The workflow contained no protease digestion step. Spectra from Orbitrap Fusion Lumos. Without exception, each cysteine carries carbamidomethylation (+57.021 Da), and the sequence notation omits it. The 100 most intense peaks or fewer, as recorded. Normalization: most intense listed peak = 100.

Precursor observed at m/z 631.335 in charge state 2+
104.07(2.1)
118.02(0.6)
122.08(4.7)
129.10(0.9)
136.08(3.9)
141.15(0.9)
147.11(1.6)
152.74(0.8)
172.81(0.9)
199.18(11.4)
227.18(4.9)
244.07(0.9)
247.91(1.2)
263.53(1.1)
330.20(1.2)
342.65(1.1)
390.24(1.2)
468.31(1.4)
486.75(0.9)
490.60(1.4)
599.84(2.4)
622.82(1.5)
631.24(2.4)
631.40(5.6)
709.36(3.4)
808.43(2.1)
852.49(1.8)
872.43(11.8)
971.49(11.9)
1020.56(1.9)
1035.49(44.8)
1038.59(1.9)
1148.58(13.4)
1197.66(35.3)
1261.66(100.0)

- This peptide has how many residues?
  The peptide has 10 residues.

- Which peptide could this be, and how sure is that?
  {"LLYYSRTM[+15.9949]AK": 0.99}

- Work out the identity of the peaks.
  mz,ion
147.11,y1
709.36,y6
872.43,y7
1035.49,y8
1148.58,y9
227.18,b2
390.24,b3
129.10,y1-H2O
808.43,y7-CH4SO
971.49,y8-CH4SO
199.18,a2
622.82,precursor-NH3²⁺
1261.66,precursor
136.08,Imm-Y